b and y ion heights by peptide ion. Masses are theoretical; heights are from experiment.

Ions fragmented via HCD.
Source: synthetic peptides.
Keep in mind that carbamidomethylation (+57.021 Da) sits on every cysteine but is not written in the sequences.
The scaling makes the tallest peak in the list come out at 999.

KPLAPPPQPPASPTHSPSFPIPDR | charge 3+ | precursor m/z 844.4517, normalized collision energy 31
410.28 Th / 999 b4; 928.49 Th / 849 y8; 851.93 Th / 759 y16^2; 1013.01 Th / 589 y19^2
1061.54 Th / 470 y20^2; 1015.52 Th / 390 y9; 175.12 Th / 350 y1; 829.49 Th / 320 b8
597.34 Th / 240 y5; 226.15 Th / 200 b2; 387.20 Th / 190 y3; 1016.54 Th / 190 b20^2
1350.68 Th / 160 y12; 1702.85 Th / 160 y16; 339.24 Th / 150 b3; 507.33 Th / 130 b5
964.49 Th / 130 y18^2; 675.84 Th / 80 y12^2; 802.43 Th / 80 b16^2; 803.40 Th / 80 y15^2
1152.58 Th / 80 y10; 1181.67 Th / 80 b12; 1605.80 Th / 70 y15; 576.79 Th / 60 y10^2
744.40 Th / 60 y6; 831.44 Th / 60 y7; 1379.77 Th / 60 b14; 1927.97 Th / 60 y18
1153.60 Th / 50 y22^2; 302.69 Th / 40 b6^2; 604.38 Th / 40 b6; 719.36 Th / 40 y13^2
758.92 Th / 40 b15^2; 1253.63 Th / 40 y11; 1437.71 Th / 40 y13; 1097.06 Th / 30 y21^2
1508.75 Th / 30 y14; 463.78 Th / 20 b9^2; 464.75 Th / 20 y8^2; 500.28 Th / 20 y4
754.88 Th / 20 y14^2; 1094.64 Th / 20 b11; 1516.83 Th / 20 b15; 299.17 Th / 10 y5^2
415.25 Th / 10 b8^2

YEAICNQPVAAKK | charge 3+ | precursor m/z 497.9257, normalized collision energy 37
613.40 Th / 999 y6; 293.11 Th / 729 b2; 364.15 Th / 729 b3; 417.28 Th / 420 y4
275.21 Th / 240 y2; 477.23 Th / 210 b4; 1015.54 Th / 200 y9; 346.24 Th / 190 y3
147.11 Th / 160 y1; 516.35 Th / 160 y5; 855.50 Th / 130 y8; 307.21 Th / 80 y6^2
508.27 Th / 80 y9^2; 637.27 Th / 50 b5; 741.46 Th / 30 y7; 564.81 Th / 20 y10^2
600.33 Th / 10 y11^2

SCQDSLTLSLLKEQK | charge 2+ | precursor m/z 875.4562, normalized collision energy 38
248.07 Th / 999 b2; 532.31 Th / 809 y4; 845.51 Th / 559 y7; 645.39 Th / 519 y5
1059.64 Th / 440 y9; 404.21 Th / 360 y3; 275.17 Th / 290 y2; 491.16 Th / 290 b4
758.48 Th / 240 y6; 958.59 Th / 230 y8; 147.11 Th / 210 y1; 376.13 Th / 190 b3
1259.76 Th / 150 y11; 1172.72 Th / 130 y10; 1374.78 Th / 60 y12; 578.19 Th / 40 b5

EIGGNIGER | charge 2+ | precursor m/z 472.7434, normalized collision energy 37
702.35 Th / 999 y7; 175.12 Th / 420 y1; 361.18 Th / 160 y3; 243.13 Th / 110 b2
474.27 Th / 90 y4; 645.33 Th / 80 y6; 588.31 Th / 40 y5; 304.16 Th / 20 y2
300.16 Th / 10 b3

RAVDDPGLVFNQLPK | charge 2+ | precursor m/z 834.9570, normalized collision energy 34
557.27 Th / 999 b5; 244.17 Th / 629 y2; 923.49 Th / 350 b9; 824.43 Th / 330 b8
442.24 Th / 240 b4; 147.11 Th / 130 y1; 711.34 Th / 130 b7; 1312.66 Th / 130 b12
1425.75 Th / 120 b13; 1070.56 Th / 110 b10; 656.84 Th / 100 b12^2; 1184.61 Th / 90 b11
462.25 Th / 80 b9^2; 1112.65 Th / 80 y10; 412.72 Th / 70 b8^2; 357.25 Th / 50 y3
327.21 Th / 20 b3; 535.79 Th / 20 b10^2; 592.81 Th / 20 b11^2; 599.35 Th / 20 y5
746.42 Th / 20 y6; 713.38 Th / 10 b13^2

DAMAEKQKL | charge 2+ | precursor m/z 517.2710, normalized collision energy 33
424.24 Th / 999 y7^2; 187.07 Th / 865 b2; 716.43 Th / 646 y6; 318.11 Th / 560 b3
260.20 Th / 524 y2; 132.10 Th / 353 y1; 459.76 Th / 341 y8^2; 516.35 Th / 280 y4
645.39 Th / 280 y5; 847.47 Th / 268 y7; 389.15 Th / 195 b4; 388.26 Th / 146 y3
358.72 Th / 134 y6^2; 451.72 Th / 85 b8^2; 518.19 Th / 85 b5; 646.29 Th / 24 b6
323.20 Th / 12 y5^2

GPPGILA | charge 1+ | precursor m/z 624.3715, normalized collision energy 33
422.24 Th / 999 b5; 535.32 Th / 629 b6; 155.08 Th / 250 b2; 309.16 Th / 250 b4
470.30 Th / 160 y5; 567.35 Th / 80 y6; 252.13 Th / 70 b3

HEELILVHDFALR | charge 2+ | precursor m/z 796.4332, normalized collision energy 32
267.11 Th / 999 b2; 970.55 Th / 825 y8; 509.24 Th / 652 b4; 758.39 Th / 597 y6
1325.76 Th / 576 y11; 506.31 Th / 565 y4; 622.32 Th / 510 b5; 857.46 Th / 510 y7
971.53 Th / 510 b8; 396.15 Th / 467 b3; 1083.63 Th / 456 y9; 1196.71 Th / 293 y10
1454.80 Th / 250 y12; 735.40 Th / 239 b6; 175.12 Th / 206 y1; 621.34 Th / 163 y5
834.47 Th / 141 b7; 727.90 Th / 98 y12^2; 1086.56 Th / 65 b9; 663.38 Th / 43 y11^2
288.20 Th / 33 y2; 359.24 Th / 33 y3; 543.78 Th / 33 b9^2; 485.78 Th / 22 y8^2
486.27 Th / 22 b8^2; 542.32 Th / 22 y9^2; 598.86 Th / 22 y10^2; 617.32 Th / 22 b10^2
652.84 Th / 22 b11^2; 1304.66 Th / 22 b11; 379.70 Th / 11 y6^2

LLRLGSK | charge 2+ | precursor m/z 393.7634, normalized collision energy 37
673.44 Th / 999 y6; 147.11 Th / 599 y1; 383.28 Th / 519 b3; 560.35 Th / 450 y5
553.38 Th / 260 b5; 234.14 Th / 190 y2; 640.41 Th / 190 b6; 227.18 Th / 180 b2
291.17 Th / 170 y3; 404.25 Th / 140 y4; 337.22 Th / 80 y6^2

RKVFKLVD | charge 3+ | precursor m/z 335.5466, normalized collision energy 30
134.04 Th / 999 y1; 386.76 Th / 729 b6^2; 330.22 Th / 639 b5^2; 285.20 Th / 460 b2
659.44 Th / 360 b5; 531.34 Th / 210 b4; 192.64 Th / 150 b3^2; 384.27 Th / 120 b3
436.30 Th / 110 b7^2; 474.29 Th / 110 y4; 772.52 Th / 110 b6; 621.36 Th / 80 y5
233.11 Th / 70 y2; 143.11 Th / 50 b2^2; 266.17 Th / 40 b4^2